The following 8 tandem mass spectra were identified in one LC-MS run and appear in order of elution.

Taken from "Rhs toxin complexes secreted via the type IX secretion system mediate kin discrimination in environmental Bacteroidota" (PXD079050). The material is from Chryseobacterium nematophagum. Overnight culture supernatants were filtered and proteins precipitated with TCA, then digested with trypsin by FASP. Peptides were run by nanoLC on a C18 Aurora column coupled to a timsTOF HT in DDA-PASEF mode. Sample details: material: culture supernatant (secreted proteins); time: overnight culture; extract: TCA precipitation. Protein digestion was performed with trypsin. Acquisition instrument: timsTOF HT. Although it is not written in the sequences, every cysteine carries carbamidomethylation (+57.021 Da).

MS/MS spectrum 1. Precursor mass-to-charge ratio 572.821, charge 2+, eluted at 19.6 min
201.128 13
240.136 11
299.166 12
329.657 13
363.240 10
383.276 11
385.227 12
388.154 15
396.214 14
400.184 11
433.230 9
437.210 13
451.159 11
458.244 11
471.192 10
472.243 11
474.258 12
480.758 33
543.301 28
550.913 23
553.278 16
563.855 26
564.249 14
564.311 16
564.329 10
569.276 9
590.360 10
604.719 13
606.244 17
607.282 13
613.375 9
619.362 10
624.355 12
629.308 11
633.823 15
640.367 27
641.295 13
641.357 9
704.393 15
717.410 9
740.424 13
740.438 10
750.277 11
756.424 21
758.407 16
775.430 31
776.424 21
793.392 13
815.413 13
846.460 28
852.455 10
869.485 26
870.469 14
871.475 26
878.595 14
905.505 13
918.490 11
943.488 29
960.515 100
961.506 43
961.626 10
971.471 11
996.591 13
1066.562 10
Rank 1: AINAANDLSKK - confident
Formula: C48H85N15O17
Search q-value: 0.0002
Peak identities:
201.128 13 n/a
240.136 11 n/a
299.166 12 b3
329.657 13 n/a
363.240 10 n/a
383.276 11 n/a
385.227 12 n/a
388.154 15 n/a
396.214 14 n/a
400.184 11 n/a
433.230 9 n/a
437.210 13 n/a
451.159 11 n/a
458.244 11 n/a
471.192 10 n/a
472.243 11 y9-NH3 2+
474.258 12 n/a
480.758 33 y9 2+
543.301 28 n/a
550.913 23 n/a
553.278 16 n/a
563.855 26 n/a
564.249 14 n/a
564.311 16 prec-NH3 2+
564.329 10 n/a
569.276 9 n/a
590.360 10 y5
604.719 13 n/a
606.244 17 n/a
607.282 13 n/a
613.375 9 n/a
619.362 10 n/a
624.355 12 n/a
629.308 11 n/a
633.823 15 n/a
640.367 27 n/a
641.295 13 n/a
641.357 9 n/a
704.393 15 y6
717.410 9 n/a
740.424 13 n/a
740.438 10 n/a
750.277 11 n/a
756.424 21 n/a
758.407 16 y7-NH3
775.430 31 y7
776.424 21 n/a
793.392 13 n/a
815.413 13 n/a
846.460 28 y8
852.455 10 n/a
869.485 26 n/a
870.469 14 n/a
871.475 26 n/a
878.595 14 n/a
905.505 13 n/a
918.490 11 n/a
943.488 29 y9-NH3
960.515 100 y9
961.506 43 n/a
961.626 10 n/a
971.471 11 n/a
996.591 13 n/a
1066.562 10 n/a

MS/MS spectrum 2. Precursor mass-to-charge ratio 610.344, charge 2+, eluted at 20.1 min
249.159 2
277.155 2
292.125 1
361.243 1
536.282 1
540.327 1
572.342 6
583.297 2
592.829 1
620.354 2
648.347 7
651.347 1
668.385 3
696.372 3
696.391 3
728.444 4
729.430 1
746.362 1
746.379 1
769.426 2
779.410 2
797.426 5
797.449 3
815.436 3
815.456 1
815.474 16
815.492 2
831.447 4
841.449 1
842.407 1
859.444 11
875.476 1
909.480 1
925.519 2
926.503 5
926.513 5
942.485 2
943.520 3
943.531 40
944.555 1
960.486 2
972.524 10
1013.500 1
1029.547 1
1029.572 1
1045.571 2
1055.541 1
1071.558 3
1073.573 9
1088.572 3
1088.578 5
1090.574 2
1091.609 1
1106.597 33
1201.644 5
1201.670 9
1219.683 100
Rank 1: IYQSRPNLTK - confident
Formula: C54H90N16O16
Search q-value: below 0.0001
Peak identities:
249.159 2 a2
277.155 2 b2
292.125 1 n/a
361.243 1 y3
536.282 1 n/a
540.327 1 n/a
572.342 6 y5
583.297 2 n/a
592.829 1 n/a
620.354 2 a5
648.347 7 b5
651.347 1 n/a
668.385 3 n/a
696.372 3 n/a
696.391 3 n/a
728.444 4 y6
729.430 1 n/a
746.362 1 n/a
746.379 1 n/a
769.426 2 n/a
779.410 2 n/a
797.426 5 n/a
797.449 3 n/a
815.436 3 n/a
815.456 1 n/a
815.474 16 y7
815.492 2 n/a
831.447 4 a7
841.449 1 n/a
842.407 1 b7-NH3
859.444 11 b7
875.476 1 n/a
909.480 1 n/a
925.519 2 y8-H2O
926.503 5 y8-NH3
926.513 5 n/a
942.485 2 n/a
943.520 3 n/a
943.531 40 y8
944.555 1 n/a
960.486 2 n/a
972.524 10 b8
1013.500 1 n/a
1029.547 1 n/a
1029.572 1 n/a
1045.571 2 n/a
1055.541 1 n/a
1071.558 3 n/a
1073.573 9 b9
1088.572 3 n/a
1088.578 5 y9-H2O
1090.574 2 n/a
1091.609 1 n/a
1106.597 33 y9
1201.644 5 n/a
1201.670 9 n/a
1219.683 100 prec

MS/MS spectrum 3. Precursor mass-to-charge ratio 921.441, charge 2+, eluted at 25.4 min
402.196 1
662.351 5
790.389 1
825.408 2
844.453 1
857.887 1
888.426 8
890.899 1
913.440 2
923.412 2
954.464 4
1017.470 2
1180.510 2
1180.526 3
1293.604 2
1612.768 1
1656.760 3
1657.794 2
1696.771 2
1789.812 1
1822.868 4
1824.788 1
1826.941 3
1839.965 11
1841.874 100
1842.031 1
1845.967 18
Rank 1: GKSEFIYEPHQYSEK - probable
Formula: C84H120N20O27
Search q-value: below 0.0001
Peak identities:
402.196 1 b4
662.351 5 b6
790.389 1 n/a
825.408 2 b7
844.453 1 n/a
857.887 1 n/a
888.426 8 y7
890.899 1 n/a
913.440 2 n/a
923.412 2 n/a
954.464 4 b8
1017.470 2 y8
1180.510 2 n/a
1180.526 3 y9
1293.604 2 y10
1612.768 1 n/a
1656.760 3 y13
1657.794 2 n/a
1696.771 2 n/a
1789.812 1 n/a
1822.868 4 n/a
1824.788 1 n/a
1826.941 3 n/a
1839.965 11 n/a
1841.874 100 prec
1842.031 1 n/a
1845.967 18 n/a

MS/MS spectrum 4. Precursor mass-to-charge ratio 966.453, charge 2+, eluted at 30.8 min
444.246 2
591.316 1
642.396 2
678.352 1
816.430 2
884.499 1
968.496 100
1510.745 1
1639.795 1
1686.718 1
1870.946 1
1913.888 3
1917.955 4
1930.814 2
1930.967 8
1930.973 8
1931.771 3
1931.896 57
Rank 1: EYESGCYVKPCIAEVK - probable
Formula: C84H130N20O28S2
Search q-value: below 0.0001
Peak identities:
444.246 2 n/a
591.316 1 n/a
642.396 2 n/a
678.352 1 n/a
816.430 2 y7
884.499 1 n/a
968.496 100 n/a
1510.745 1 y13
1639.795 1 y14
1686.718 1 b14
1870.946 1 n/a
1913.888 3 n/a
1917.955 4 n/a
1930.814 2 n/a
1930.967 8 n/a
1930.973 8 n/a
1931.771 3 n/a
1931.896 57 prec

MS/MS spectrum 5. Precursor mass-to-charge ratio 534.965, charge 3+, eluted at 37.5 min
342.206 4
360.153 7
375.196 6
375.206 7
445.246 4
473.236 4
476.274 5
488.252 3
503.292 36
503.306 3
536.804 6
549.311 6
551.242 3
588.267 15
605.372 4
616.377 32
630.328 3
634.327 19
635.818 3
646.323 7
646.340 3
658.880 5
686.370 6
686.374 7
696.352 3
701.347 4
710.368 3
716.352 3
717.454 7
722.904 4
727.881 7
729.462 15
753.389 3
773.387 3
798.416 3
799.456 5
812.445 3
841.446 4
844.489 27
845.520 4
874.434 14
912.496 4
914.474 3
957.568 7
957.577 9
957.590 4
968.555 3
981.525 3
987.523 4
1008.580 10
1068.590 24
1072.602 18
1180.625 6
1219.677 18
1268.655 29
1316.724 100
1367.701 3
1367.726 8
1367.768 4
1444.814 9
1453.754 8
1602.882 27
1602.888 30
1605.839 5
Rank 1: TGKPFDLDIIKAER - confident
Formula: C72H119N19O22
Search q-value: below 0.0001
Peak identities:
342.206 4 n/a
360.153 7 int. PFD
375.196 6 y3
375.206 7 n/a
445.246 4 n/a
473.236 4 int. PFDL
476.274 5 n/a
488.252 3 int. KPFD
503.292 36 y4
503.306 3 n/a
536.804 6 y9 2+
549.311 6 n/a
551.242 3 n/a
588.267 15 int. PFDLD
605.372 4 n/a
616.377 32 y5
630.328 3 n/a
634.327 19 n/a
635.818 3 n/a
646.323 7 b6
646.340 3 n/a
658.880 5 n/a
686.370 6 n/a
686.374 7 n/a
696.352 3 n/a
701.347 4 int. PFDLDI
710.368 3 n/a
716.352 3 n/a
717.454 7 n/a
722.904 4 y12 2+
727.881 7 n/a
729.462 15 y6
753.389 3 n/a
773.387 3 n/a
798.416 3 n/a
799.456 5 n/a
812.445 3 n/a
841.446 4 n/a
844.489 27 y7
845.520 4 n/a
874.434 14 b8
912.496 4 n/a
914.474 3 n/a
957.568 7 y8
957.577 9 n/a
957.590 4 n/a
968.555 3 n/a
981.525 3 n/a
987.523 4 b9
1008.580 10 n/a
1068.590 24 n/a
1072.602 18 y9
1180.625 6 n/a
1219.677 18 y10
1268.655 29 n/a
1316.724 100 y11
1367.701 3 n/a
1367.726 8 n/a
1367.768 4 n/a
1444.814 9 y12
1453.754 8 n/a
1602.882 27 n/a
1602.888 30 prec
1605.839 5 n/a

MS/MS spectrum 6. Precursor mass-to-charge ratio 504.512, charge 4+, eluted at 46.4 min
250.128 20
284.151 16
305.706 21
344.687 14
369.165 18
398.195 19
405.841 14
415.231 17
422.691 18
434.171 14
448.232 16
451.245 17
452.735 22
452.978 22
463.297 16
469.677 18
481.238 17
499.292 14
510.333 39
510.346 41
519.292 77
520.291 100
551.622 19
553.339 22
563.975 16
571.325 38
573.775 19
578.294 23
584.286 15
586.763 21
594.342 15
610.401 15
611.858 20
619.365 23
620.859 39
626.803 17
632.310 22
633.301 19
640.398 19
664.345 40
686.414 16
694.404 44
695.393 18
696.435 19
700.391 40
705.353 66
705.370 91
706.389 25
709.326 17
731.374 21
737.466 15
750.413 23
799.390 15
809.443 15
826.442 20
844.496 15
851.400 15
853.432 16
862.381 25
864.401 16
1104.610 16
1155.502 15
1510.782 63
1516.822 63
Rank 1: YFSTEFPKGDFSVLLHK - probable
Formula: C97H139N21O26
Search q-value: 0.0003
Peak identities:
250.128 20 n/a
284.151 16 n/a
305.706 21 n/a
344.687 14 n/a
369.165 18 n/a
398.195 19 n/a
405.841 14 n/a
415.231 17 n/a
422.691 18 n/a
434.171 14 n/a
448.232 16 n/a
451.245 17 n/a
452.735 22 n/a
452.978 22 n/a
463.297 16 n/a
469.677 18 n/a
481.238 17 n/a
499.292 14 n/a
510.333 39 n/a
510.346 41 y4
519.292 77 n/a
520.291 100 n/a
551.622 19 n/a
553.339 22 n/a
563.975 16 n/a
571.325 38 n/a
573.775 19 n/a
578.294 23 n/a
584.286 15 n/a
586.763 21 b10 2+
594.342 15 n/a
610.401 15 n/a
611.858 20 y11-H2O 2+
619.365 23 n/a
620.859 39 y11 2+
626.803 17 n/a
632.310 22 n/a
633.301 19 n/a
640.398 19 n/a
664.345 40 n/a
686.414 16 n/a
694.404 44 n/a
695.393 18 n/a
696.435 19 y6
700.391 40 n/a
705.353 66 n/a
705.370 91 n/a
706.389 25 n/a
709.326 17 n/a
731.374 21 n/a
737.466 15 n/a
750.413 23 y13-NH3 2+
799.390 15 n/a
809.443 15 y14 2+
826.442 20 n/a
844.496 15 n/a
851.400 15 n/a
853.432 16 n/a
862.381 25 n/a
864.401 16 n/a
1104.610 16 n/a
1155.502 15 b10-NH3
1510.782 63 n/a
1516.822 63 y13

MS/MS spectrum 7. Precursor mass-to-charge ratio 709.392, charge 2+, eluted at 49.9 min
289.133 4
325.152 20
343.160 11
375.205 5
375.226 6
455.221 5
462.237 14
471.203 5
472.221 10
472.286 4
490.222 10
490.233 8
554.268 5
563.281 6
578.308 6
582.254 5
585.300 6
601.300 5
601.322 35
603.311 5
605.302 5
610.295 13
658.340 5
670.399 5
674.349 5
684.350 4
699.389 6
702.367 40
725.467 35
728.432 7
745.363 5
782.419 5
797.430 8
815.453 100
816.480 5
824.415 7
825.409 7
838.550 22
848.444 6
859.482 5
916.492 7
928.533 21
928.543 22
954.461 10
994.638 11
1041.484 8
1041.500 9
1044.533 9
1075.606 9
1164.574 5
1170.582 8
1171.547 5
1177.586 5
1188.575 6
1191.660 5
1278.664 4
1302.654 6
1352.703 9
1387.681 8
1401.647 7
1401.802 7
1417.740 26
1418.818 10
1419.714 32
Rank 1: EVNFILTPEDLK - probable
Formula: C65H104N14O21
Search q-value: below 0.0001
Peak identities:
289.133 4 n/a
325.152 20 b3-H2O
343.160 11 b3
375.205 5 int. NFI
375.226 6 y3
455.221 5 n/a
462.237 14 a4
471.203 5 n/a
472.221 10 b4-H2O
472.286 4 n/a
490.222 10 n/a
490.233 8 b4
554.268 5 n/a
563.281 6 n/a
578.308 6 n/a
582.254 5 n/a
585.300 6 b5-H2O
601.300 5 n/a
601.322 35 y5
603.311 5 b5
605.302 5 n/a
610.295 13 n/a
658.340 5 n/a
670.399 5 n/a
674.349 5 n/a
684.350 4 y6-H2O
699.389 6 n/a
702.367 40 y6
725.467 35 n/a
728.432 7 n/a
745.363 5 n/a
782.419 5 n/a
797.430 8 y7-H2O
815.453 100 y7
816.480 5 n/a
824.415 7 n/a
825.409 7 n/a
838.550 22 n/a
848.444 6 n/a
859.482 5 n/a
916.492 7 n/a
928.533 21 y8
928.543 22 n/a
954.461 10 n/a
994.638 11 n/a
1041.484 8 n/a
1041.500 9 n/a
1044.533 9 n/a
1075.606 9 y9
1164.574 5 n/a
1170.582 8 n/a
1171.547 5 n/a
1177.586 5 n/a
1188.575 6 n/a
1191.660 5 n/a
1278.664 4 n/a
1302.654 6 n/a
1352.703 9 n/a
1387.681 8 n/a
1401.647 7 n/a
1401.802 7 n/a
1417.740 26 n/a
1418.818 10 n/a
1419.714 32 n/a

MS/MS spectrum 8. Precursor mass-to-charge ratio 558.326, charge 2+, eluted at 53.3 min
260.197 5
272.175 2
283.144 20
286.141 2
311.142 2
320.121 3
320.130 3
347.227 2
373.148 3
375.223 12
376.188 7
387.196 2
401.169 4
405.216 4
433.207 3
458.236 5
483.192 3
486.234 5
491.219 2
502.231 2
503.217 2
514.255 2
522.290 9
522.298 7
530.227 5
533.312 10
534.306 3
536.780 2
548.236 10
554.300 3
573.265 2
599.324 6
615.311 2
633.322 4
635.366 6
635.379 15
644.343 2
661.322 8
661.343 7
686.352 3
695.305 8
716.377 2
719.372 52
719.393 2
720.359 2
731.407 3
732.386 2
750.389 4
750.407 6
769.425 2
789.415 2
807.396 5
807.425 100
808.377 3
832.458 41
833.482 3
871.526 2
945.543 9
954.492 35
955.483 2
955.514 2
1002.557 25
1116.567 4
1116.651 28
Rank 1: IGILGEWLSK - confident
Formula: C53H86N12O14
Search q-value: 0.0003
Peak identities:
260.197 5 n/a
272.175 2 n/a
283.144 20 n/a
286.141 2 n/a
311.142 2 n/a
320.121 3 n/a
320.130 3 n/a
347.227 2 y3
373.148 3 int. GEW
375.223 12 n/a
376.188 7 n/a
387.196 2 n/a
401.169 4 n/a
405.216 4 n/a
433.207 3 n/a
458.236 5 n/a
483.192 3 n/a
486.234 5 int. LGEW
491.219 2 n/a
502.231 2 n/a
503.217 2 n/a
514.255 2 n/a
522.290 9 n/a
522.298 7 n/a
530.227 5 n/a
533.312 10 y4
534.306 3 n/a
536.780 2 n/a
548.236 10 n/a
554.300 3 n/a
573.265 2 n/a
599.324 6 n/a
615.311 2 n/a
633.322 4 n/a
635.366 6 n/a
635.379 15 n/a
644.343 2 y5-H2O
661.322 8 n/a
661.343 7 n/a
686.352 3 n/a
695.305 8 n/a
716.377 2 n/a
719.372 52 y6
719.393 2 n/a
720.359 2 n/a
731.407 3 n/a
732.386 2 n/a
750.389 4 n/a
750.407 6 n/a
769.425 2 b7
789.415 2 n/a
807.396 5 n/a
807.425 100 n/a
808.377 3 n/a
832.458 41 y7
833.482 3 n/a
871.526 2 n/a
945.543 9 y8
954.492 35 n/a
955.483 2 n/a
955.514 2 n/a
1002.557 25 y9
1116.567 4 n/a
1116.651 28 n/a
Further peaks fit a co-eluting peptide: YFGDLFDLK (2+), giving 260.197 (y2); 375.223 (y3); 522.290 (y4); 635.379 (y5); 750.407 (y6); 807.425 (y7); 954.492 (y8)